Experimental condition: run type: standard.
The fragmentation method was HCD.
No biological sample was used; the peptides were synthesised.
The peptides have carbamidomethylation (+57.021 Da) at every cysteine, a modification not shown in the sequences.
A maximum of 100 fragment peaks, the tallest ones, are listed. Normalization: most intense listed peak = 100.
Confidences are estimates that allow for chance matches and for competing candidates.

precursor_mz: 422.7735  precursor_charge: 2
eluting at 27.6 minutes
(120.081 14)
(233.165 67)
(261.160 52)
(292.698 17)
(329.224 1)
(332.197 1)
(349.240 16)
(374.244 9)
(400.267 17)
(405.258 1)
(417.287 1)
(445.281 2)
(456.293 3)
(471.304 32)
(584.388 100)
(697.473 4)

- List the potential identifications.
  #1 FLLAPRK 0.95

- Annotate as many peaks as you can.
  m/z 584.388: y5
m/z 233.165: a2
m/z 261.160: b2
m/z 471.304: y4
m/z 400.267: y3
m/z 292.698: y5^2
m/z 349.240: y6^2
m/z 120.081: imm. F
m/z 374.244: b3
m/z 697.473: y6
m/z 445.281: b4
m/z 417.287: a4

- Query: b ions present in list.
  b2, b3 and b4.

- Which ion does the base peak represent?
  m/z 584.388, ion y5, the last 5 residues (LAPRK), charge 1+.

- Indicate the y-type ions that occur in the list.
  y3, y4, y5 and y6.